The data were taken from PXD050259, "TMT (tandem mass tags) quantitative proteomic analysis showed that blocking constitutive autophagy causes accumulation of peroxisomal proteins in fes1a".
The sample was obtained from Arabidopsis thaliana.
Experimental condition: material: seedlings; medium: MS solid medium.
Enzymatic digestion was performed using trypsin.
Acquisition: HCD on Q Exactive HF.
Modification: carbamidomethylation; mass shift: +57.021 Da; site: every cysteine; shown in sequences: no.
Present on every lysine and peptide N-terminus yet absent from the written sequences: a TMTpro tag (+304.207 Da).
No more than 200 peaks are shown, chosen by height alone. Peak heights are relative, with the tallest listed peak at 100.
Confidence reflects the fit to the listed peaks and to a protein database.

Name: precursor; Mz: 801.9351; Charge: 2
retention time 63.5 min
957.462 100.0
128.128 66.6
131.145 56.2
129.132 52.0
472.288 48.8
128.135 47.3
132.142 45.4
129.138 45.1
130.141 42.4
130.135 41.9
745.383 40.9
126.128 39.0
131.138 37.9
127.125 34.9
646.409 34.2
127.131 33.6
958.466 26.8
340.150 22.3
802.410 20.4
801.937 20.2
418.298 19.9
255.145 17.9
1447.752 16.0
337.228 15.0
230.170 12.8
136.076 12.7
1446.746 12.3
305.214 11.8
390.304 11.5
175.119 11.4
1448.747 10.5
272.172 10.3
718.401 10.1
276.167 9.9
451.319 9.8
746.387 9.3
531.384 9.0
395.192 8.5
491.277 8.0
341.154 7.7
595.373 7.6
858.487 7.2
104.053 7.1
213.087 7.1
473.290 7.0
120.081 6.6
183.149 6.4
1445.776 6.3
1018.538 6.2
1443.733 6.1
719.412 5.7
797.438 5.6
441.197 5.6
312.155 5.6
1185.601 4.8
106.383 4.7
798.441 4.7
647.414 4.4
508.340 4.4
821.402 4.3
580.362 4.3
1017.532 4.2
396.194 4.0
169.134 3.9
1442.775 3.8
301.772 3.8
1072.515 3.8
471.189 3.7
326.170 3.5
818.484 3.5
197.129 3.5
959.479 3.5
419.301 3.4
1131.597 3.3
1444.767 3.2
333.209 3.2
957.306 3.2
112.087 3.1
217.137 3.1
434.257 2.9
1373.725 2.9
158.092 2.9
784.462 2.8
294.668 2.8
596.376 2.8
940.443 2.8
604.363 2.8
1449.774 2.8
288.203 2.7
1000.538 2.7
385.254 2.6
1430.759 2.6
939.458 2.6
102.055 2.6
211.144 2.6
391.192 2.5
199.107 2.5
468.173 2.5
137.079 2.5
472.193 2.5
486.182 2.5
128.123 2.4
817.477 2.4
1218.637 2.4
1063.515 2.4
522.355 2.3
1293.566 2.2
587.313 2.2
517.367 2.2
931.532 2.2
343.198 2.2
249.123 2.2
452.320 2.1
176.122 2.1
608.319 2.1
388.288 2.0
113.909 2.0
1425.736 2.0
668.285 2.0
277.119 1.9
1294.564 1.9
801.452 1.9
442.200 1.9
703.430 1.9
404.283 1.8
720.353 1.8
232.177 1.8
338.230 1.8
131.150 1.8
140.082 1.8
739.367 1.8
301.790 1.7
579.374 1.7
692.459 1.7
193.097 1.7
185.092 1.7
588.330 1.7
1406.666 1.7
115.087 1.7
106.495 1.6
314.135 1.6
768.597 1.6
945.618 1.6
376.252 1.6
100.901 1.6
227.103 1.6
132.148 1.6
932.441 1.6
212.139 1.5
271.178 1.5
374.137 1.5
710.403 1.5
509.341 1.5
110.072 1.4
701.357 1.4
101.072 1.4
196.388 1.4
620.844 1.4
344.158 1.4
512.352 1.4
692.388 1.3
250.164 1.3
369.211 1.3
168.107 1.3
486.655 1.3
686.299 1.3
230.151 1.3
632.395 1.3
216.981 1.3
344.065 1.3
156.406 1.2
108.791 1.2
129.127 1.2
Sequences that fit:
  ILDPDTGDSLPR [0.99]
Calculated monoisotopic mass: 1601.8585 Da; Bond coverage: 9 of 11
Peak annotations: 957.46 y9+ | 128.13 reporter ion | 131.15 reporter ion | 129.13 reporter ion | 472.29 y4+ | 128.14 reporter ion | 132.14 reporter ion | 129.14 reporter ion | 130.14 reporter ion | 130.14 reporter ion | 745.38 y7+ | 126.13 reporter ion | 131.14 reporter ion | 127.13 reporter ion | 646.41 b3+ | 127.13 reporter ion | 958.47 y9+ M+1 | 801.94 precursor++ | 418.30 b1+ | 255.15 y2-NH3+ | 305.21 cleaved tag | 390.30 a1+ | 175.12 y1+ | 272.17 y2+ | 746.39 y7+ M+1 | 531.38 b2+ | 858.49 b5+ | 213.09 internal DP | 473.29 y4+ M+1 | 183.15 internal LP-CO | 441.20 internal LDPD | 647.41 b3+ M+1 | 326.17 internal LDP | 419.30 b1+ M+1 | 112.09 Imm-R-NH3 | 158.09 y1-NH3+ | 940.44 y9-NH3+ | 385.25 y3+ | 939.46 y9-H2O+ | 211.14 internal LP | 486.18 internal PDTGD | 128.12 reporter ion | 587.31 y5+ | 176.12 y1+ M+1 | 442.20 internal LDPD M+1 | 131.15 reporter ion | 185.09 internal DP-CO | 314.14 internal PDT | 132.15 reporter ion | 129.13 reporter ion